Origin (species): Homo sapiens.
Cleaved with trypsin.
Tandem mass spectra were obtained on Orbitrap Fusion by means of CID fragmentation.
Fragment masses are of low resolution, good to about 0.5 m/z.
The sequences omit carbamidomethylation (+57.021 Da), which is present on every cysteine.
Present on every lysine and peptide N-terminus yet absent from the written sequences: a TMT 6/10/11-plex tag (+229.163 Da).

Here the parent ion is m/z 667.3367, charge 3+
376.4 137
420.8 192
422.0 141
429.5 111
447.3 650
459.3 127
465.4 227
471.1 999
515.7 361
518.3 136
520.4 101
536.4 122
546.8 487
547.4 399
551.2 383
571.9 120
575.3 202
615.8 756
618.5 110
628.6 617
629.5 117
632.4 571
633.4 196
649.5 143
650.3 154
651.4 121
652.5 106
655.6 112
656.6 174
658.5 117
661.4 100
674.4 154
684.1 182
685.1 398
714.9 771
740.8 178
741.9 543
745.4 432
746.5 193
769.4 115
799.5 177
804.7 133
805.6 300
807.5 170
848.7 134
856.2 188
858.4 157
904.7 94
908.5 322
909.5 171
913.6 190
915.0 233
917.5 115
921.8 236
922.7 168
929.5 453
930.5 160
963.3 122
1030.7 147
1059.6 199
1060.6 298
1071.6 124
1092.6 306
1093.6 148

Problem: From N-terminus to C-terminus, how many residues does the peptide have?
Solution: 15 amino acid residues.

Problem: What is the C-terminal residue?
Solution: Arginine, i.e. R.

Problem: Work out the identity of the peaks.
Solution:
- y4, 518.3
- y5 +N, 632.4
- y6 +L, 745.4
- y7 +Y, 908.5
- y8 +Y, 1071.6
- y8^2+, 536.4
- y9^2+ +A, 571.9
- b7, 929.5
- b7^2+, 465.4
- b8 +Y, 1092.6
- b8^2+, 546.8
- b9^2+ +Y, 628.6
- b10^2+ +L, 685.1
- b11^2+ +N, 741.9
- b12^2+ +D, 799.5
- b13^2+ +L, 856.2
- b14^2+ +D, 913.6
- b5-H2O, 769.4
- b14-H2O^2+, 904.7
- prec-H2O^3+, 661.4
- y5 M+1, 633.4
- y6 M+1, 746.5
- y7 M+1, 909.5
- b7 M+1, 930.5
- b8 M+1, 1093.6

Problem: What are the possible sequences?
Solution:
* QLNDSAAYYLNDLDR, 99%

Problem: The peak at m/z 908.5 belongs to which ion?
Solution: The annotation at m/z 908.5 is y7, which stands for the last 7 residues (YLNDLDR), charge 1+.

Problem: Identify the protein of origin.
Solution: Guanine nucleotide-binding protein G(t) subunit alpha-3 (GNAT3, A8MTJ3), residues 147 to 161 (not unique: other genes encoding it, 1).

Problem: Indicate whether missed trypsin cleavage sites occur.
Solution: Missed cleavages: none.